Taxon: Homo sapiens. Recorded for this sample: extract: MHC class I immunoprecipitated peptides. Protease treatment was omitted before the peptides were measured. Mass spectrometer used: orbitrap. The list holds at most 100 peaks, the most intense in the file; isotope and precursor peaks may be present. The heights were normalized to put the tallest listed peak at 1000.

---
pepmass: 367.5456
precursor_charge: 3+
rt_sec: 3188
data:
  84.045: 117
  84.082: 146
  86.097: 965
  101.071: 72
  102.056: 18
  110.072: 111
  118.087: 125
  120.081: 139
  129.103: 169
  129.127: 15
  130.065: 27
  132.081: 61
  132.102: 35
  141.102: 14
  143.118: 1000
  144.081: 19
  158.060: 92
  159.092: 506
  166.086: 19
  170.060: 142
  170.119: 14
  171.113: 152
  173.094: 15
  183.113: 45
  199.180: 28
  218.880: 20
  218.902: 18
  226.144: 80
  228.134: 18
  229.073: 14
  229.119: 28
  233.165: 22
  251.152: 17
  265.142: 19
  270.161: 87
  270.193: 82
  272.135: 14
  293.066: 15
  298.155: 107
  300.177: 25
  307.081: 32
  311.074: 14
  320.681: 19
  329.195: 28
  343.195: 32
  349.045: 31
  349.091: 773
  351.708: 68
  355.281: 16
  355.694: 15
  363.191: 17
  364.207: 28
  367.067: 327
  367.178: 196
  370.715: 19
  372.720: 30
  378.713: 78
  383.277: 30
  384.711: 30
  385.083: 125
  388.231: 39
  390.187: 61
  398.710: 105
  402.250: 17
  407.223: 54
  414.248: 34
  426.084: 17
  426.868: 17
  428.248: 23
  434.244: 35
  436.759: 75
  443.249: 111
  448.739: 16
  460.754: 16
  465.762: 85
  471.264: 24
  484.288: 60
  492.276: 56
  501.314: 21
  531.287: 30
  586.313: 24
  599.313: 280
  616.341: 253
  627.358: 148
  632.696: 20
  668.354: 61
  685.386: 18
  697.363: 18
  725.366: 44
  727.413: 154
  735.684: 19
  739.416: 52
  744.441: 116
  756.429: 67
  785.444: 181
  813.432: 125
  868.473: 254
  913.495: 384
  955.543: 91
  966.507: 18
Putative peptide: GLWKDRVQV
Certainty: firm, 99%
PTMs: none; Formula: C50H81N15O13; Precursor mass error: +1.0 ppm; Explained intensity: 50%; Backbone bonds with an ion: 7 of 8; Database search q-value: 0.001; Taxon: Homo sapiens; Measured neutral mass: 1099.615 Da; Residues the ladder does not order: G1-L2
Ions assigned:
* 143.118 = a(2)
* 86.097 = L/I immonium
* 159.092 = W immonium
* 913.495 = y(7)-NH3
* 599.313 = y(5)-NH3
* 616.341 = y(5)
* 727.413 = y(6)-NH3
* 171.113 = b(2)
* 84.082 = K-NH3 immonium
* 118.087 = y(1)
* 84.045 = Q-NH3 immonium
* 744.441 = y(6)
* 465.762 = y(7)++
* 378.713 = b(6)++
* 101.071 = Q immonium
* 756.429 = b(6)
* 484.288 = y(4)-NH3
* 492.276 = b(8)++
* 372.720 = y(6)++
* 329.195 = a(3)
* 364.207 = y(6)-NH3++
* 229.119 = y(2)-NH3
* 586.313 = WKDR internal
* 428.248 = b(7)++
* 501.314 = y(4)
* 966.507 = b(8)-NH3
* 228.134 = y(2)-H2O
* 272.135 = DR internal